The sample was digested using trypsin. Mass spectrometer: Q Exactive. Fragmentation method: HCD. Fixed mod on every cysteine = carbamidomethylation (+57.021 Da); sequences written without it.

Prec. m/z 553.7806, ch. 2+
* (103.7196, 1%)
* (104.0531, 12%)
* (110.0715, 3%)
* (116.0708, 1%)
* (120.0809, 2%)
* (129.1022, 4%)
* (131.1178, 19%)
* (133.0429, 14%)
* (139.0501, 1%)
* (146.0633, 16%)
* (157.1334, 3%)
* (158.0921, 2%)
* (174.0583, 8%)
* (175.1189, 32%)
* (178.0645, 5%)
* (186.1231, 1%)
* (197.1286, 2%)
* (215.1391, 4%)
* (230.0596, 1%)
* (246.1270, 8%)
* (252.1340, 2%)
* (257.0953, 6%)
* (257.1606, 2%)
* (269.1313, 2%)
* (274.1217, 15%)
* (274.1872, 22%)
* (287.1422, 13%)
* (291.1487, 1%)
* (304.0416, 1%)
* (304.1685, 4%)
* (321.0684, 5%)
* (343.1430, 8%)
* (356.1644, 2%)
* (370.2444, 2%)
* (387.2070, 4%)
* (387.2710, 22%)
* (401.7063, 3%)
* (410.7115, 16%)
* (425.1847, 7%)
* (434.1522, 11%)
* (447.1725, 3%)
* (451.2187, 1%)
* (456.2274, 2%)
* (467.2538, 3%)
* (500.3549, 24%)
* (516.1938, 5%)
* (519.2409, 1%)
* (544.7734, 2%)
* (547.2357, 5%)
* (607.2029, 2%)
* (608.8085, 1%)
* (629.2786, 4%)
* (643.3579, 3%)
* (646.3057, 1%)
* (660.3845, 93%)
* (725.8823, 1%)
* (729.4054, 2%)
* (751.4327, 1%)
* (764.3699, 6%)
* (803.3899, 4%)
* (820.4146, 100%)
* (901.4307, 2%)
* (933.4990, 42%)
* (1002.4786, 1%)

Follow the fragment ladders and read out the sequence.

Precursor record: m/z 553.7806 | charge 2+ | neutral mass 1105.547 Da.

For the y series, read from the C-terminus and start from water plus a proton (19.018):
y1 175.1189: +156.1011 = R
y2 274.1872: +99.0683 = V
y3 387.2710: +113.0838 = L/I
y4 500.3549: +113.0839 = L/I
y5 660.3845: +160.0296 = C(+57.02)
y6 820.4146: +160.0301 = C(+57.02)
y7 933.4990: +113.0844 = L/I
Spacing between the final y ion and MH+: 173.05 = M with the terminal +42.01

In the b series, reading runs from the N-terminus and begins at a proton (1.007):
b1 174.0583: +173.0510 = M with the terminal +42.01
b2 287.1422: +113.0839 = L/I
b3 447.1725: +160.0303 = C(+57.02)
b4 607.2029: +160.0304 = C(+57.02)

[Acetyl]-MLCCLLVR, calculated mass 1105.545 Da, is the peptide that was matched. These steps cannot tell L from I.

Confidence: firm, 99%
Fragment assignments: imm(M) 104.0531, imm(C(cam)) 133.0429, a1+ 146.0633, y1-NH3+ 158.0921, b1+ 174.0583, y1+ 175.1189, int LC-CO 246.1270, y2-NH3+ 257.1606, b2-H2O+ 269.1313, int LC 274.1217, y2+ 274.1872, b2+ 287.1422, int CC 321.0684, y3-NH3+ 370.2444, int CLL 387.2070, y3+ 387.2710, y6++ 410.7115, int LCC 434.1522, b3+ 447.1725, y7++ 467.2538, y4+ 500.3549, parent-H2O++ 544.7734, int LCCL 547.2357, b4+ 607.2029, y5-NH3+ 643.3579, y5+ 660.3845, y6-NH3+ 803.3899, y6+ 820.4146, y7+ 933.4990